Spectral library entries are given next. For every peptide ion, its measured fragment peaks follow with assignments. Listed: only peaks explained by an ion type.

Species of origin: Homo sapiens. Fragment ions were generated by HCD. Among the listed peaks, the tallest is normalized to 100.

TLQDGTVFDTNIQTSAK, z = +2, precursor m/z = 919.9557
	1124.556 / 100 (y(10))
	187.143 / 69 (a(2))
	977.487 / 49 (y(9))
	862.453 / 43 (y(8))
	534.285 / 32 (y(5))
	244.091 / 30 (int. QD)
	406.225 / 29 (y(4))
	215.139 / 29 (b(2))
	1223.624 / 24 (y(11))
	1496.716 / 21 (y(14))
	647.370 / 20 (y(6))
	517.259 / 17 (y(5)-NH3)
	761.413 / 15 (y(7))
	803.885 / 15 (y(15)-H2O(2+))
	305.180 / 15 (y(3))
	242.149 / 8 (int. LQ)
	129.102 / 7 (y(1)-H2O)
	357.175 / 7 (int. LQD)
	1107.531 / 6 (y(10)-NH3)
	130.086 / 6 (y(1)-NH3)
Confidence: 99%